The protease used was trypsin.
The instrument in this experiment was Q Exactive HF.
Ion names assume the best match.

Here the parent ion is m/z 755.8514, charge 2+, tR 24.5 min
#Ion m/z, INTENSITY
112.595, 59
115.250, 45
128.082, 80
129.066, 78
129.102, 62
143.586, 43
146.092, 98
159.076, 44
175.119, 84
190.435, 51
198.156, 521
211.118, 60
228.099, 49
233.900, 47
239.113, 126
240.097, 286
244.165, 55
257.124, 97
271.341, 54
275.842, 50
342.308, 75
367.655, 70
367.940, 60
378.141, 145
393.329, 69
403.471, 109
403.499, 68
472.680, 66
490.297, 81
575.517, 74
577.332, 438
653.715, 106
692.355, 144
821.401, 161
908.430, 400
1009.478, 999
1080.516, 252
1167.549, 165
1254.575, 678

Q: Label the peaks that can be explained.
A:
  1009.478 y9
  1254.575 y12
  577.332 y5
  908.430 y8
  240.097 b2-17
  1080.516 y10
  1167.549 y11
  821.401 y7
  692.355 y6
  239.113 b2-18
  257.124 b2
  175.119 y1
  490.297 y4
  159.076 internal SA

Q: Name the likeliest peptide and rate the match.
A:
#1 QQSSATSEDSITTR: 0.99

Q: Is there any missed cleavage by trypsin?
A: No missed sites.